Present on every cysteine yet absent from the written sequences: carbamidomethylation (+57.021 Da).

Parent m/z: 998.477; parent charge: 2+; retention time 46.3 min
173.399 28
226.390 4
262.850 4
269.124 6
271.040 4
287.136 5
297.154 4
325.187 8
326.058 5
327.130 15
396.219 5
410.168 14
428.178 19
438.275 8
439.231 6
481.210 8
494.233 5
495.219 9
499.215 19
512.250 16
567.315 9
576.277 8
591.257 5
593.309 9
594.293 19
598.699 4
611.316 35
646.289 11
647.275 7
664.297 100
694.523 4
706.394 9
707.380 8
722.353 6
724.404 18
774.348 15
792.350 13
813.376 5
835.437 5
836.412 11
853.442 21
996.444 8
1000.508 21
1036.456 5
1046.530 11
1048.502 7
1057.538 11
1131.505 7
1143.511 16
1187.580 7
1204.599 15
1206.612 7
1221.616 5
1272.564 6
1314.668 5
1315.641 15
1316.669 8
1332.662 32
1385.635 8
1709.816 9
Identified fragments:
664.297 y6+
792.350 y7+
996.444 y9+
1143.511 y10+
1272.564 y11+
1385.635 y12+
1709.816 y16+
287.136 b3+
512.250 b6+
611.316 b7+
724.404 b8+
853.442 b9+
1000.508 b10+
1057.538 b11+
1204.599 b12+
1332.662 b13+
646.289 y6-H2O+
647.275 y6-NH3+
774.348 y7-H2O+
269.124 b3-H2O+
494.233 b6-H2O+
495.219 b6-NH3+
593.309 b7-H2O+
594.293 b7-NH3+
706.394 b8-H2O+
707.380 b8-NH3+
835.437 b9-H2O+
836.412 b9-NH3+
1187.580 b12-NH3+
1314.668 b13-H2O+
1315.641 b13-NH3+
325.187 internal-PGAV
327.130 internal-PND
428.178 internal-PNDT
438.275 internal-PGAVL
481.210 internal-EFGF
499.215 internal-PNDTA
567.315 internal-PGAVLE
Plausible peptides:
* ATNPGAVLEFGFQPNDTAF	0.99
Molecular formula: C91H130N22O29
Calculated monoisotopic mass: 1994.9374 Da
Bonds covered: 9 of 18
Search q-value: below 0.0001
Measured neutral mass: 1994.939 Da
Specificity: one end was not made by the enzyme

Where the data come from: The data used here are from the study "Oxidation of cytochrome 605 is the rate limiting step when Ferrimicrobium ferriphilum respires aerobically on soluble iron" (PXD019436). Sample origin: Ferrimicrobium acidiphilum DSM 19497. Cells lysed in 1% SDS with sonication, reduced with TCEP, alkylated with iodoacetamide, chloroform-methanol precipitated, trypsin digested, SepPak cleaned, basic reverse phase fractionated into 12 fractions; nano C18 LC on Orbitrap Fusion, DDA HCD. Recorded for this sample: run type: fraction series; strain: DSM 19497; material: cells; fraction: basic reverse phase fraction 11. Proteolysis was carried out with trypsin. Measured on Orbitrap Fusion (HCD).